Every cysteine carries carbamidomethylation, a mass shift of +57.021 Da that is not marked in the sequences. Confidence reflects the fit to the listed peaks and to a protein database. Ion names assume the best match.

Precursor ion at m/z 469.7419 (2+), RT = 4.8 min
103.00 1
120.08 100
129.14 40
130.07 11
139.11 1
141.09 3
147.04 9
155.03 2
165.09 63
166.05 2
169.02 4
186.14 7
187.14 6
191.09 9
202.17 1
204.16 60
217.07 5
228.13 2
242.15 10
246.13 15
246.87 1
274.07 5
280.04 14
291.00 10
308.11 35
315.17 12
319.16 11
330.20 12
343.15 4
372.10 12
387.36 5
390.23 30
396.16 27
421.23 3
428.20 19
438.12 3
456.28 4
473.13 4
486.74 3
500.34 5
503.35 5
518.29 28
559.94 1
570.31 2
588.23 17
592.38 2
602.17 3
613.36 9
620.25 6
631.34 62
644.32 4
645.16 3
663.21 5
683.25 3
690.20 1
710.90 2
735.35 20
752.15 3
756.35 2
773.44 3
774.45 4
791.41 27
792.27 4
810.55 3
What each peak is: 147.04 = y1 +K, 204.16 = y2 +G, 319.16 = y3 +D, 390.23 = y4 +A, 518.29 = y5 +K, 631.34 = y6 +L, 791.41 = y7 +C, 396.16 = y7++, 308.11 = b2 +FC, 421.23 = b3 +L, 620.25 = b5 +KA, 735.35 = b6 +D, 129.14 = y1-H2O, 186.14 = y2-H2O, 372.10 = y4-H2O, 500.34 = y5-H2O, 613.36 = y6-H2O, 773.44 = y7-H2O, 280.04 = a2, 592.38 = a5
Proposed peptides:
* FCLKADGK (confident)
Modified residues: only the fixed ones
Chemical formula: C41H67N11O12S
Theoretical neutral mass: 937.4691 Da
Share of listed intensity explained: 52%
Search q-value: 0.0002
Precursor neutral mass: 937.469 Da
Order not shown by the fragments: none

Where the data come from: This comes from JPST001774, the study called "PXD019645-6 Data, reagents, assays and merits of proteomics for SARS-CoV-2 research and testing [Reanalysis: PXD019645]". Protease for the digest: trypsin. Mass spectrometer: Orbitrap Fusion Lumos. Expect fragment mass errors of up to 0.5 m/z.